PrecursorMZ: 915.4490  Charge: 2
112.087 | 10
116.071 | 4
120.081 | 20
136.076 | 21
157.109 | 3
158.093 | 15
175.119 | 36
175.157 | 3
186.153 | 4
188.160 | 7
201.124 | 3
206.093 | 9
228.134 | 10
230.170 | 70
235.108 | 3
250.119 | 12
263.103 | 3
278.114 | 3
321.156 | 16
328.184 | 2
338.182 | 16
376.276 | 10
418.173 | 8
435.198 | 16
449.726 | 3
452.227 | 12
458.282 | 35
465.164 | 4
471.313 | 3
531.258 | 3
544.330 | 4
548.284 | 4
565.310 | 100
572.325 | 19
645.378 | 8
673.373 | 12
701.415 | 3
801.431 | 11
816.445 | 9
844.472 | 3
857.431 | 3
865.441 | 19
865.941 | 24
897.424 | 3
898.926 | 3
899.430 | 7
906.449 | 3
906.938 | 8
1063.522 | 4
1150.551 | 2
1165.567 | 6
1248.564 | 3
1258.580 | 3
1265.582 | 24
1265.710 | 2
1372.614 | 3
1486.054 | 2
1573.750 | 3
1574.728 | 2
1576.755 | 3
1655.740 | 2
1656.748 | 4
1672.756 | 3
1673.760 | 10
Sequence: [TMT6plex]-K[Succinyl]NTQDFSDINYR
ID confidence: 0.90
Also possible: -
Formula: C76[13C]4H121N20[15N]O28
Calculated monoisotopic mass: 1828.8794 Da
Bonds covered: 10 of 11
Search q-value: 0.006
Order taken from the database: D5-F6
Labelled peaks: immonium R-NH3 112.087; immonium F 120.081; immonium Y 136.076; y1-H2O 157.109; y1-NH3 158.093; y1 175.119; internal IN 228.134; whole tag 230.170; internal FS 235.108; internal NY-CO 250.119; internal DF 263.103; internal NY 278.114; y2-NH3 321.156; y2 338.182; y3-NH3 435.198; y3 452.227; b1 458.282; internal DFSD 465.164; a2 544.330; y4-NH3 548.284; y4 565.310; b2 572.325; a3 645.378; b3 673.373; b4 801.431; b5-NH3 899.430; precursor-H2O²⁺ 906.449; precursor-NH3²⁺ 906.938; b6 1063.522; b7 1150.551; b8-NH3 1248.564; y10 1258.580; b8 1265.582; y11 1372.614

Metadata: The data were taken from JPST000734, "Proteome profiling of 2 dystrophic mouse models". Sample origin: Mus musculus. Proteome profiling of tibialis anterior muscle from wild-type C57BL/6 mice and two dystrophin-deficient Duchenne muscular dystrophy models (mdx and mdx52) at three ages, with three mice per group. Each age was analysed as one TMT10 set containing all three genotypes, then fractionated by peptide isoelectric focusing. Recorded for this sample: strain: C57BL/6 background; material: tibialis anterior muscle; health: mixed: healthy and Duchenne muscular dystrophy models; multiplexed genotypes: wild type, mdx, mdx52 (3 mice each); fraction: IEF fraction 14. The protease here was trypsin. Spectra were recorded on Q Exactive using HCD fragmentation.